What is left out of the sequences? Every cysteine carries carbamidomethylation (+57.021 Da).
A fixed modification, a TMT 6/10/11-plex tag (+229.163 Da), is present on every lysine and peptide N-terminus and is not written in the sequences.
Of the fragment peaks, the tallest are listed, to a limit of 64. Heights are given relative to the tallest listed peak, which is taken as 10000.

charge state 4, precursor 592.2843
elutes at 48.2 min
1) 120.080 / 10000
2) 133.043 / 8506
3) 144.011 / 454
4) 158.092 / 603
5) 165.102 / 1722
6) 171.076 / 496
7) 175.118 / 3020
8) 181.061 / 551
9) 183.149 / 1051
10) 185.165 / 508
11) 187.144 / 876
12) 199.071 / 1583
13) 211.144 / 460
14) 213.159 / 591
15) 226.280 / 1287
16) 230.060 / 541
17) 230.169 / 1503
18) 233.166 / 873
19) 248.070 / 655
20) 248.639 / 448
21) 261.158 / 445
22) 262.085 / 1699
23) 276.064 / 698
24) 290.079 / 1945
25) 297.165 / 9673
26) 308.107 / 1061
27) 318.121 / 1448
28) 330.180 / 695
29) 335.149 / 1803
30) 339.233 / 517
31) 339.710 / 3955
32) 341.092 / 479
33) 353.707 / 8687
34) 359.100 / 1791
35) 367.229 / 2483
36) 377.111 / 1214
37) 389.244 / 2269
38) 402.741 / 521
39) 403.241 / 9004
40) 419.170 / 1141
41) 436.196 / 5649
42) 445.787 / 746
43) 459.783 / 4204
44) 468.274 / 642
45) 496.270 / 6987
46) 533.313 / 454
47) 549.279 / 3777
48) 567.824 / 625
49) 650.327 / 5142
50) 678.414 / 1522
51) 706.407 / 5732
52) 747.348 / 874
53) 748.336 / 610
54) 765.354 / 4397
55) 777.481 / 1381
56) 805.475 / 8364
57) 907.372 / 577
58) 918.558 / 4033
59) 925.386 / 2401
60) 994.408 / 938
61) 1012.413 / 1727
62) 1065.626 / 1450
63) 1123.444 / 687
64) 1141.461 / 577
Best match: HEPLVLFCESCDTLTCR
Probability: 99%
Chemical formula: C97[13C]4H161N26[15N]O32S3
Theoretical neutral mass: 2365.1068 Da
Cleavages seen: 16 of 16
Taxon: Homo sapiens
Stretches of unproven order: none
Annotation:
175.118,y1
335.149,y2
436.196,y3
549.279,y4
650.327,y5
765.354,y6
925.386,y7
1012.413,y8
1141.461,y9
367.229,b1
496.270,b2
248.639,b2²⁺
297.165,b3²⁺
706.407,b4
353.707,b4²⁺
805.475,b5
403.241,b5²⁺
918.558,b6
459.783,b6²⁺
1065.626,b7
533.313,b7²⁺
158.092,y1-NH3
318.121,y2-NH3
419.170,y3-NH3
747.348,y6-H2O
907.372,y7-H2O
994.408,y8-H2O
1123.444,y9-H2O
339.233,a1
468.274,a2
678.414,a4
777.481,a5
183.149,int. PL-CO
185.165,int. LV-CO
211.144,int. PL
213.159,int. LV
230.060,int. SC-H2O
233.166,int. LF-CO
248.070,int. SC
261.158,int. LF
262.085,int. TC
276.064,int. CD
290.079,int. CE
308.107,int. FC
359.100,int. CES-H2O
377.111,int. CES
120.080,imm. F
133.043,imm. C(cam)
230.169,intact tag

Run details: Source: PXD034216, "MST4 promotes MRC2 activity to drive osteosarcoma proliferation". The sample was taken from Homo sapiens. Sample conditions: strain: SaOS-2; material: osteosarcoma cells; tmt mix: MST4 overexpression and empty vector control, three replicates each. The sample was digested using trypsin. The measurements used Orbitrap Fusion as the mass spectrometer and HCD for fragmentation.